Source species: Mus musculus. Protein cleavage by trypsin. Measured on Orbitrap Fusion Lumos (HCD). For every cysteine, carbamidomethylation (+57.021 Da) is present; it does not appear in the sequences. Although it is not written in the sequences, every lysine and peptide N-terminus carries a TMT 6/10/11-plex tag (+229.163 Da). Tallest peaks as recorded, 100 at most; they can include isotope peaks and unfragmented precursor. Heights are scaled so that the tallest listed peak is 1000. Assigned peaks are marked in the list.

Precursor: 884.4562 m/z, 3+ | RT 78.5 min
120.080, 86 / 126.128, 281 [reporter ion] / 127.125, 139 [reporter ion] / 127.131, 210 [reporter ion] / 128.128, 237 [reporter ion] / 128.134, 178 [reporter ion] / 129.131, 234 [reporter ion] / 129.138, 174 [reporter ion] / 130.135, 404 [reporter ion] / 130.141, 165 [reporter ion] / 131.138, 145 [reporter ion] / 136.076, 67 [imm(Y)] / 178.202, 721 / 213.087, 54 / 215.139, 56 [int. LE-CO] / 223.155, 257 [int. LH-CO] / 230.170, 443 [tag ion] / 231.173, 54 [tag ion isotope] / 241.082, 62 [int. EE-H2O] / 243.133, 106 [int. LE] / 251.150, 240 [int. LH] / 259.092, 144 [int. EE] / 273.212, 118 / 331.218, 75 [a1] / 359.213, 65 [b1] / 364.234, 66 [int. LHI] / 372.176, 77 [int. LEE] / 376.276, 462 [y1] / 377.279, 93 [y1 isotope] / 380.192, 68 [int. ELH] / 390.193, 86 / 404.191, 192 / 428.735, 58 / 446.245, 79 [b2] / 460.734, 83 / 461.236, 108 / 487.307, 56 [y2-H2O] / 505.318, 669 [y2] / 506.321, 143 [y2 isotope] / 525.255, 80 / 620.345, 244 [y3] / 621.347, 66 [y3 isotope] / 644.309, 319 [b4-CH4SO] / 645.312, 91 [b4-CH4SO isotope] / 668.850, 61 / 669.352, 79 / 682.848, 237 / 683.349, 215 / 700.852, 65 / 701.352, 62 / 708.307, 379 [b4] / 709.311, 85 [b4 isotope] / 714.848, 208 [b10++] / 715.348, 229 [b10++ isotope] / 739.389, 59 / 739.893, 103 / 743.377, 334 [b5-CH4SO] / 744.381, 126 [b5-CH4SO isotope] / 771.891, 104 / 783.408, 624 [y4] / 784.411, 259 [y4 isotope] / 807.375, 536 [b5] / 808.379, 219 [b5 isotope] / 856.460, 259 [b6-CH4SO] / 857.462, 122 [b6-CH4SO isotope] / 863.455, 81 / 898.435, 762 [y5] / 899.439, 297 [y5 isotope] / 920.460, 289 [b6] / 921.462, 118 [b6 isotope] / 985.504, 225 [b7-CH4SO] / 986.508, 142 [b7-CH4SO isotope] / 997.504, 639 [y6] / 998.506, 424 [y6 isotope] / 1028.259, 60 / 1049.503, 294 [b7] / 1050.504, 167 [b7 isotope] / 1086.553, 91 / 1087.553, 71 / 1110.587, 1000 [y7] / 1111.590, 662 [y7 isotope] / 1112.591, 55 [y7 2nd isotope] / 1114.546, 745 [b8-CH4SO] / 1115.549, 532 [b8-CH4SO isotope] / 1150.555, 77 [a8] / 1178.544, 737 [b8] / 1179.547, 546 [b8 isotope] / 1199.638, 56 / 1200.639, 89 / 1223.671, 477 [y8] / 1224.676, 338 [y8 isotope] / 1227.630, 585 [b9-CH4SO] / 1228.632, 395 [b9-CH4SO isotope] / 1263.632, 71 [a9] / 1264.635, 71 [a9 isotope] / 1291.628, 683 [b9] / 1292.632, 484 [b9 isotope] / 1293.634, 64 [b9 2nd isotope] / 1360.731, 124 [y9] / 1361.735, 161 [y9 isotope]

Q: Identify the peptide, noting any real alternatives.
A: ESM[+15.9949]DVLEELHILVDYDEK - high

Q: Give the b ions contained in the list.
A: b1, b2, b4, b5, b6, b7, b8, b9 and b10.

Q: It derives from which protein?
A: 4-hydroxyphenylpyruvate dioxygenase (Hpd, P49429), residues 312 to 329.

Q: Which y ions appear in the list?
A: y1, y2, y3, y4, y5, y6, y7, y8 and y9.

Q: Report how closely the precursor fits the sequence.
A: Calc. m/z 884.4557, error +0.5 ppm.